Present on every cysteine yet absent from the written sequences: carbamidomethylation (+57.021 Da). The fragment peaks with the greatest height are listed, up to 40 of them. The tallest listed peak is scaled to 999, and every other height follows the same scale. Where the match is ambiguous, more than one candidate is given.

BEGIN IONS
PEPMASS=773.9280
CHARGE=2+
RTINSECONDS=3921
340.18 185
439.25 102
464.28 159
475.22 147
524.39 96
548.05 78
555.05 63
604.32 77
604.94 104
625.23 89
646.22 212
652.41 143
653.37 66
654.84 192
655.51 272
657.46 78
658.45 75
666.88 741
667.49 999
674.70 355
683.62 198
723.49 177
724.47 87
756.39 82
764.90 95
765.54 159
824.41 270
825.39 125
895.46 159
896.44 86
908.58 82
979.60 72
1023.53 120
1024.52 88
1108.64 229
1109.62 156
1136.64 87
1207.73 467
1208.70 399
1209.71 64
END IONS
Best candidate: ITPVLQAGKAEVTGY (99%)
PTMs: none; Error: +0.8 ppm; Bonds covered: 10 of 14; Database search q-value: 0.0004; Measured neutral mass: 1545.841 Da; Order taken from the database: I1-T2, P3-V4, G8-K9, T13-G14
Peaks accounted for:
y3 340.18
y4 439.25
b5 524.39
b11²⁺ 555.05
b12²⁺ 604.32
b6 652.41
b6 isotope 653.37
y13²⁺ 666.88
b14²⁺ 683.62
b7 723.49
b7 isotope 724.47
p-H2O²⁺ 764.90
y8 824.41
y8 isotope 825.39
y9 895.46
y9 isotope 896.44
b9 908.58
b10 979.60
y10 1023.53
y10 isotope 1024.52
b11 1108.64
b11 isotope 1109.62
y11 1136.64
b12 1207.73
b12 isotope 1208.70

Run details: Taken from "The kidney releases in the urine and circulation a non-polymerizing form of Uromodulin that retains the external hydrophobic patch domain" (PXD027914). Sampled organism(s): Homo sapiens. The sample: method: Orbitrap Fusion Lumos, chymotrypsin digest, CID. The digestion used chymotrypsin. Peptide fragmentation: CID. Expect fragment mass errors of up to 0.5 m/z.